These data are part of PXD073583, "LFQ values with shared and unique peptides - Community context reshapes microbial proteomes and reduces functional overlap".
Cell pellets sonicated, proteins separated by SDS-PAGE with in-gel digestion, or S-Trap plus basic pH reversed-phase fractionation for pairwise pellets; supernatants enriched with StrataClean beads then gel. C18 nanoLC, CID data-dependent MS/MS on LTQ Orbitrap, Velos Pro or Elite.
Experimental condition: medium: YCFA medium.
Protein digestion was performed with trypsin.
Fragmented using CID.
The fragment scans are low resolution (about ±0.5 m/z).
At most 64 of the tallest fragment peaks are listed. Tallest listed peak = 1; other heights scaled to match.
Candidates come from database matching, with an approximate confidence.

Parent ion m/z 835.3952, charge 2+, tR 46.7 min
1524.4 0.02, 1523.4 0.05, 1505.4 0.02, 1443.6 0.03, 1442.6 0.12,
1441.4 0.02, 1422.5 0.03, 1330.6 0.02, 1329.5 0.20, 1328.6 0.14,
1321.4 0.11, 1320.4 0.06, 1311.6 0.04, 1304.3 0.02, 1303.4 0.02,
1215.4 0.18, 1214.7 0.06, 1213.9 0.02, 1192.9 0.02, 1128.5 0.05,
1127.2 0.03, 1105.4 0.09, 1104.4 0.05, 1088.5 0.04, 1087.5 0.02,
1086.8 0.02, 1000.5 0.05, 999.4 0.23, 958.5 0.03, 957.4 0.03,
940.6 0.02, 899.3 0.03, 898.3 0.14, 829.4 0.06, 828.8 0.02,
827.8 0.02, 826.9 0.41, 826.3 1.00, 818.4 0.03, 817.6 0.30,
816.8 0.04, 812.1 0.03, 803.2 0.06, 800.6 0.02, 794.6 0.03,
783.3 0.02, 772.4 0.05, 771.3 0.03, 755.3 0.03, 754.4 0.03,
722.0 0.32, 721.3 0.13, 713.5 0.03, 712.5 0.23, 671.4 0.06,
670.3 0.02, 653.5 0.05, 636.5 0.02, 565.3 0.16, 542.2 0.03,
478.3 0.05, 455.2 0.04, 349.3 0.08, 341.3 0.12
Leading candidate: NIINSQ[Deamidated]TWM[Oxidation]SETTK (0.95)
Modified residues: deamidation on Q6 and oxidation on M9; Molecular formula: C70H112N18O27S; Explained intensity: 67%; Bond coverage: 11 of 13; Source protein: Putative endopeptidase (SAMN02745229_03745, A0A1M6EM26); Protein's organism: Butyrivibrio fibrisolvens
Annotated peaks:
| m/z | ion |
|---|---|
| 341.3 | b3 |
| 349.3 | y3 |
| 455.2 | b4 |
| 478.3 | y4 |
| 542.2 | b5 |
| 565.3 | y5 |
| 653.5 | b6-H2O |
| 671.4 | b6 |
| 712.5 | y6 |
| 713.5 | y6 isotope |
| 722.0 | y12++ |
| 754.4 | b7-H2O |
| 772.4 | b7 |
| 826.3 | precursor-H2O++ |
| 898.3 | y7 |
| 899.3 | y7 isotope |
| 940.6 | b8-H2O |
| 999.4 | y8 |
| 1000.5 | y8 isotope |
| 1087.5 | b9-H2O |
| 1088.5 | b9-NH3 |
| 1105.4 | b9 |
| 1128.5 | y9 |
| 1215.4 | y10 |
| 1303.4 | b11-H2O |
| 1311.6 | y11-H2O |
| 1321.4 | b11 |
| 1329.5 | y11 |
| 1330.6 | y11 isotope |
| 1422.5 | b12 |
| 1442.6 | y12 |
| 1443.6 | y12 isotope |